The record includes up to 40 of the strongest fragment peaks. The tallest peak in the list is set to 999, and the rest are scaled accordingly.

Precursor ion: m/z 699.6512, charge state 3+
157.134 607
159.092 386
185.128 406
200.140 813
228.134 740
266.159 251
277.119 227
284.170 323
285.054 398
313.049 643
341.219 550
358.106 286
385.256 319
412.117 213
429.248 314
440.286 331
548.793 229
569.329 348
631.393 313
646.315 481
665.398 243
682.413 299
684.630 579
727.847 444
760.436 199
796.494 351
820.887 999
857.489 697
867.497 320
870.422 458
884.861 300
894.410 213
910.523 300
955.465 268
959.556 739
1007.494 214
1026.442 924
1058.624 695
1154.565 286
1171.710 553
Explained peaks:
159.092	imm. W
266.159	y2-H2O
284.170	y2
358.106	b2
646.315	y9^2
727.847	y10^2
820.887	y11^2
870.422	y12^2
894.410	y6
1007.494	y7
1154.565	y8
Proposed sequence: C[Nethylmaleimide]EVWYHFLTC[Nethylmaleimide]R[Label:13C(6)15N(4)]DEK[Label:13C(6)15N(2)]
Conf.: confident, 99%
Elemental formula: C82[13C]12H131N17[15N]6O27S2
Precursor error: +3.2 ppm
Matched intensity: 25%
Bonds covered: 8 of 13
Protein match: Sorting nexin (SH3PX1, Q9NCC3)
Residues: 315-328
Measured neutral mass: 2095.932 Da
Residues whose order the peaks leave open: C1-E2, T9-D12, E13-K14

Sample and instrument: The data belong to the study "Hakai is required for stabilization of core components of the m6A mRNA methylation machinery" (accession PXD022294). Species sampled: Drosophila melanogaster. Proteins were subjected to digestion with trypsin. Note that the data were acquired on Q Exactive Plus with HCD fragmentation.